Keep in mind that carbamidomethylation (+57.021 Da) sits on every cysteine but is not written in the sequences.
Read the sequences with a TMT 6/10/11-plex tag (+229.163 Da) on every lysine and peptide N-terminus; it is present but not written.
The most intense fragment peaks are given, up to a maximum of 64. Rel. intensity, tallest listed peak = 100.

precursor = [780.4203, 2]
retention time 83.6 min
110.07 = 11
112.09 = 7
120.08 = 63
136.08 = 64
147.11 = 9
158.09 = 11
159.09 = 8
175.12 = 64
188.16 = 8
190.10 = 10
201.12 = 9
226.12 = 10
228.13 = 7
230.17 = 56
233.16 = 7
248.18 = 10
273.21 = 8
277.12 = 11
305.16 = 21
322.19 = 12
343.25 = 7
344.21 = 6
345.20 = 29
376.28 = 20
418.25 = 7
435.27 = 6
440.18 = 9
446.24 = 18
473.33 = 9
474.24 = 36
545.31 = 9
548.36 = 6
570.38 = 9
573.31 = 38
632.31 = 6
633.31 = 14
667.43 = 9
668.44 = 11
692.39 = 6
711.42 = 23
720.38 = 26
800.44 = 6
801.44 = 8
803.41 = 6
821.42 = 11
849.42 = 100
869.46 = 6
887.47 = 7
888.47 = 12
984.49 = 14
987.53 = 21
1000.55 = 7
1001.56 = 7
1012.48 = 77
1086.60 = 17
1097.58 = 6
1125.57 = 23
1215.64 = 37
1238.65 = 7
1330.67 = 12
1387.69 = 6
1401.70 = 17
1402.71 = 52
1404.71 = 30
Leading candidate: DEVFEYIIFR - confident, 99%
Molecular formula: C72[13C]4H111N14[15N]O20
Theoretical neutral mass: 1558.8234 Da
Explained intensity: 70%
Bonds covered: 9 of 9
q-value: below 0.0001
From protein: Protein LSM14 homolog A (LSM14A, Q8ND56)
Position in protein: 59-68
Species: Homo sapiens
Order not fixed by the main ion series: none
Peak assignments:
110.07 = 11 [unassigned]
112.09 = 7 [immonium R-NH3]
120.08 = 63 [immonium F]
136.08 = 64 [immonium Y]
147.11 = 9 [unassigned]
158.09 = 11 [y1-NH3]
159.09 = 8 [unassigned]
175.12 = 64 [y1]
188.16 = 8 [unassigned]
190.10 = 10 [unassigned]
201.12 = 9 [unassigned]
226.12 = 10 [unassigned]
228.13 = 7 [unassigned]
230.17 = 56 [whole tag]
233.16 = 7 [unassigned]
248.18 = 10 [unassigned]
273.21 = 8 [unassigned]
277.12 = 11 [int(FE)]
305.16 = 21 [y2-NH3]
322.19 = 12 [y2]
343.25 = 7 [unassigned]
344.21 = 6 [unassigned]
345.20 = 29 [b1]
376.28 = 20 [unassigned]
418.25 = 7 [y3-NH3]
435.27 = 6 [y3]
440.18 = 9 [int(FEY)]
446.24 = 18 [a2]
473.33 = 9 [unassigned]
474.24 = 36 [b2]
545.31 = 9 [a3]
548.36 = 6 [y4]
570.38 = 9 [unassigned]
573.31 = 38 [b3]
632.31 = 6 [unassigned]
633.31 = 14 [unassigned]
667.43 = 9 [unassigned]
668.44 = 11 [unassigned]
692.39 = 6 [a4]
711.42 = 23 [y5]
720.38 = 26 [b4]
800.44 = 6 [unassigned]
801.44 = 8 [unassigned]
803.41 = 6 [unassigned]
821.42 = 11 [a5]
849.42 = 100 [b5]
869.46 = 6 [unassigned]
887.47 = 7 [unassigned]
888.47 = 12 [unassigned]
984.49 = 14 [a6]
987.53 = 21 [y7]
1000.55 = 7 [unassigned]
1001.56 = 7 [unassigned]
1012.48 = 77 [b6]
1086.60 = 17 [y8]
1097.58 = 6 [a7]
1125.57 = 23 [b7]
1215.64 = 37 [y9]
1238.65 = 7 [b8]
1330.67 = 12 [unassigned]
1387.69 = 6 [unassigned]
1401.70 = 17 [unassigned]
1402.71 = 52 [unassigned]
1404.71 = 30 [unassigned]

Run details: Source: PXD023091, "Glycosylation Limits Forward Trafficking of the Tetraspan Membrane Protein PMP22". In terms of species, the sample is from Homo sapiens. Sample conditions: strain: HEK293; material: cell lysate; treatment: anti-myc co-immunoprecipitation (PMP22 bait); extract: anti-myc immunoprecipitate; method: TMT 6-plex, MudPIT LC-MS/MS. Peptides were produced with trypsin as the protease. Ions fragmented via HCD.